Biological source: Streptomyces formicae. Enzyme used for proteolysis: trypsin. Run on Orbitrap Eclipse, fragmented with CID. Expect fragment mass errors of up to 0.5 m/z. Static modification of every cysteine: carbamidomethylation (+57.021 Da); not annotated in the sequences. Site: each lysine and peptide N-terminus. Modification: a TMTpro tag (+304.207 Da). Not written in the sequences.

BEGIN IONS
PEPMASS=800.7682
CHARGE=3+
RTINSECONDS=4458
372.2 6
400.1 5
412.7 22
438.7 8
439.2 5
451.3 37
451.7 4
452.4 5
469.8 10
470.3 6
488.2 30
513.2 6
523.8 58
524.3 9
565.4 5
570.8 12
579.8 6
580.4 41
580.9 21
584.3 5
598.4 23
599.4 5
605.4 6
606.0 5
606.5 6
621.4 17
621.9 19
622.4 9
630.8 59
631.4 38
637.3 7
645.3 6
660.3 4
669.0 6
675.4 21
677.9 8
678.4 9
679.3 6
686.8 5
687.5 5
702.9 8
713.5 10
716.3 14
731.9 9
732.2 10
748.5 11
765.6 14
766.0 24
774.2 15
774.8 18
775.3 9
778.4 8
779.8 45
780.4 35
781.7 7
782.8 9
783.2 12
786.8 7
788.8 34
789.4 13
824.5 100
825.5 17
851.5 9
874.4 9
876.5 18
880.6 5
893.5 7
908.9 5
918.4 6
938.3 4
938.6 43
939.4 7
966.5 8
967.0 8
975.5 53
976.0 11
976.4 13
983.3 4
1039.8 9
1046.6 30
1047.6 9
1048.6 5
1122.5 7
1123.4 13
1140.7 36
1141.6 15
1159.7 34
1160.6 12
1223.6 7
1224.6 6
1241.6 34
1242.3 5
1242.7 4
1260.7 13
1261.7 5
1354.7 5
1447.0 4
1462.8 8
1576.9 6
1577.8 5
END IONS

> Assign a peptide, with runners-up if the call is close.
ADLASGGVALTDSNPEFK (prob. 99%)

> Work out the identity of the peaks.
412.7 y(4)++, 451.3 y(1), 469.8 y(5)++, 523.8 b(9)++, 570.8 y(7)++, 580.4 b(10)++ or y(2)-H2O, 598.4 y(2), 599.4 y(2) isotope, 621.4 y(8)++, 630.8 b(11)++, 675.4 b(4), 677.9 y(9)++, 713.5 y(10)++, 732.2 b(13)++, 788.8 b(14)++, 824.5 y(4), 825.5 y(4) isotope, 876.5 b(7), 938.6 y(5), 939.4 y(5) isotope, 976.0 b(17)++, 1046.6 b(9), 1047.6 b(9) isotope, 1122.5 y(7)-H2O, 1140.7 y(7), 1141.6 y(7) isotope, 1159.7 b(10), 1160.6 b(10) isotope, 1223.6 y(8)-H2O, 1241.6 y(8), 1260.7 b(11), 1261.7 b(11) isotope, 1354.7 y(9), 1462.8 b(13), 1576.9 b(14), 1577.8 b(14) isotope

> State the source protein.
Nucleoside ABC transporter, periplasmic nucleoside-binding protein (KY5_5018, A0A291QET9), residues 306 to 323.

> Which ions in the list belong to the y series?
y1, y2, y4, y5, y7, y8, y9 and y10.

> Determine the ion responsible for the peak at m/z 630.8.
m/z 630.8 represents b(11)++, namely the first 11 residues (ADLASGGVALT), charge 2+.